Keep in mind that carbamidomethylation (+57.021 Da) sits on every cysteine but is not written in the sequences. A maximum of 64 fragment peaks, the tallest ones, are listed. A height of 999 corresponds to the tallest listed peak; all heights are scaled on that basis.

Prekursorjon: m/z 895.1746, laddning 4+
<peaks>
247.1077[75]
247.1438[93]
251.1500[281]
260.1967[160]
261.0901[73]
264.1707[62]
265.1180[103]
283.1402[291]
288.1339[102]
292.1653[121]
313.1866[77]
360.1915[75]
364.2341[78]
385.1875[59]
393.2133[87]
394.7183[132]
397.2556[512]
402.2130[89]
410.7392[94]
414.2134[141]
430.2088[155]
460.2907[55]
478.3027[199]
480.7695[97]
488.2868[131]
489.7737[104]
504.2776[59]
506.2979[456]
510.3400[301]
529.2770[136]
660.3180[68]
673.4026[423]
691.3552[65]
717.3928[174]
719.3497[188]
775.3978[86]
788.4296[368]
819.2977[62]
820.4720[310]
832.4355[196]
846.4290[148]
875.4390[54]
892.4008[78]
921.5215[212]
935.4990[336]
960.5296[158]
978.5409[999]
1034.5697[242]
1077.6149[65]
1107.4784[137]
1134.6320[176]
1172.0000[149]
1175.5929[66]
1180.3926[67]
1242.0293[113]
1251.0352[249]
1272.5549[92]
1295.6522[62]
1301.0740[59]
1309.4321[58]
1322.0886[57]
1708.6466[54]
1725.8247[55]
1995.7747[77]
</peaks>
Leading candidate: KYTIPNAFVMEYEEHMDDETGVGTFYLHIK
Match probability: 99%
Modifications: none
Theoretical neutral mass: 3576.6581 Da
Mass error: +3.1 ppm
Intensity explained: 82%
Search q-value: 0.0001
Protein: Membrane-associated protease 1 (RIL182_02786, C7GEF0)
Protein positions: 96-125
Species: Roseburia intestinalis
Precursor neutral mass: 3576.669 Da
Residues whose order the peaks leave open: K1-Y2, P5-N6, M10-H15, M16-D18, I29-K30
Interpreted peaks: {"int. YT-H2O": 247.1077, "int. FV": 247.1438, "int. LH": 251.1500, "y2": 260.1967, "int. ME": 261.0901, "a2": 264.1707, "int. YT": 265.1180, "int. PNA": 283.1402, "b2": 292.1653, "int. LHI": 364.2341, "b3": 393.2133, "b7++": 394.7183, "y3": 397.2556, "y6++": 410.7392, "int. YLH": 414.2134, "int. PNAF": 430.2088, "a4": 478.3027, "y8-H2O++": 480.7695, "b4-H2O": 488.2868, "y8++": 489.7737, "b4": 506.2979, "y4": 510.3400, "int. PNAFV": 529.2770, "int. PNAFVM": 660.3180, "y5": 673.4026, "b6": 717.3928, "b7": 788.4296, "y6": 820.4720, "y7": 921.5215, "b8": 935.4990, "y8-H2O": 960.5296, "y8": 978.5409, "b9": 1034.5697, "y9": 1077.6149, "b18++": 1107.4784, "y10": 1134.6320, "b19++": 1172.0000, "b21-H2O++": 1242.0293, "b21++": 1251.0352, "y21++": 1272.5549, "y22++": 1322.0886, "y15": 1725.8247}

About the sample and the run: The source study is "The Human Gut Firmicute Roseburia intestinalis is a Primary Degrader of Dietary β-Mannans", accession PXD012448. Origin (species): Roseburia intestinalis L1-82. Cleaved with trypsin. Instrument: Q Exactive (fragmentation by HCD).